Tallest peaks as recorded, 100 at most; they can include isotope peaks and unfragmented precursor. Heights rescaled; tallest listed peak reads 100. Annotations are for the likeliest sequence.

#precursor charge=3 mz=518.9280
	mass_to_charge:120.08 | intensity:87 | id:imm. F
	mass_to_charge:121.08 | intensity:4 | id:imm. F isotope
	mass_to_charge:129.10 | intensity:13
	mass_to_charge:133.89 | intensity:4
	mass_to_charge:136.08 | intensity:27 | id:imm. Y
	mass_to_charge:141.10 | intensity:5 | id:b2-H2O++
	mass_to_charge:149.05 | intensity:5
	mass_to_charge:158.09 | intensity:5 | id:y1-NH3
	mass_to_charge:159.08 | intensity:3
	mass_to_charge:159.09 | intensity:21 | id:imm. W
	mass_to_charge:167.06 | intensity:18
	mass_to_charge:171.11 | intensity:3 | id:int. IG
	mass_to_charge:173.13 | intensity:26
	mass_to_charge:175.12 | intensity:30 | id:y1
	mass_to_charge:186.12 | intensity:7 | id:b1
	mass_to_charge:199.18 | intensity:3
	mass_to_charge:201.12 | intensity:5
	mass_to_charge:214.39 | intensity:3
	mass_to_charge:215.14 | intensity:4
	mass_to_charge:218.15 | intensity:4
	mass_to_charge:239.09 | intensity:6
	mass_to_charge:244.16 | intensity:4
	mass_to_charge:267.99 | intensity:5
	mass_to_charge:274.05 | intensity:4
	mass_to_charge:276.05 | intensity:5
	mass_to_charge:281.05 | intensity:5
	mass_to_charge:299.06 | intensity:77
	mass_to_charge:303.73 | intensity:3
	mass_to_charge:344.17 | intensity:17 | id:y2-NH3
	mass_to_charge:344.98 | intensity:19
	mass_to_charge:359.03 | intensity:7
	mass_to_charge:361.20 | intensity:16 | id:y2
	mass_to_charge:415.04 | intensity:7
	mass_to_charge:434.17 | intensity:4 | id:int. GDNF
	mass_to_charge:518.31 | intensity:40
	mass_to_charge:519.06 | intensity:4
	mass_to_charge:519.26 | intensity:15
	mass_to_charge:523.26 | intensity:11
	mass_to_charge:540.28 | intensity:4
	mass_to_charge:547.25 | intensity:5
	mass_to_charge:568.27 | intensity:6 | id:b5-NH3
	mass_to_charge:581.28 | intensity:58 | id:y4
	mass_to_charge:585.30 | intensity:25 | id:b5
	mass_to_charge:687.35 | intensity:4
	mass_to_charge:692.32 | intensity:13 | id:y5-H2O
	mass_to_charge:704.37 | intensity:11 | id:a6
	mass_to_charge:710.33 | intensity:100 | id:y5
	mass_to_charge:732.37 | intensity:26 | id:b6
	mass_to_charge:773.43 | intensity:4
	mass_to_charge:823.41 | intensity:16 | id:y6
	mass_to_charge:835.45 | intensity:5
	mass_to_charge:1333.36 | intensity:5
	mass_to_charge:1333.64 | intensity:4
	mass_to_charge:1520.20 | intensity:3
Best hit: (cam)-KIGDNFLEGYWR (70%); or K(cam)IGDNFLEGYWR (10%); or KIGD(cam)NFLEGYWR (5%)
Positional isomers that this scan does not fully resolve.
Protein: Phosphoketolase (BJF96_g5862, A0A2J8DGH6)
Neutral mass: 1553.762 Da

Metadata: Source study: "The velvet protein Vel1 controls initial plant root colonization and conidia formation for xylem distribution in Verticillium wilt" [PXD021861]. Organism(s): Verticillium dahliae JR2. Recorded for this sample: strain: JR2; material: mycelium; medium: potato dextrose medium; time: 72 h growth; extract: GFP-Trap affinity pull-down. Proteins were proteolysed with trypsin. The peptides were measured on Q Exactive HF. Peaks come from MaxQuant's processed lists, in which most multiply charged fragments are given as 1+.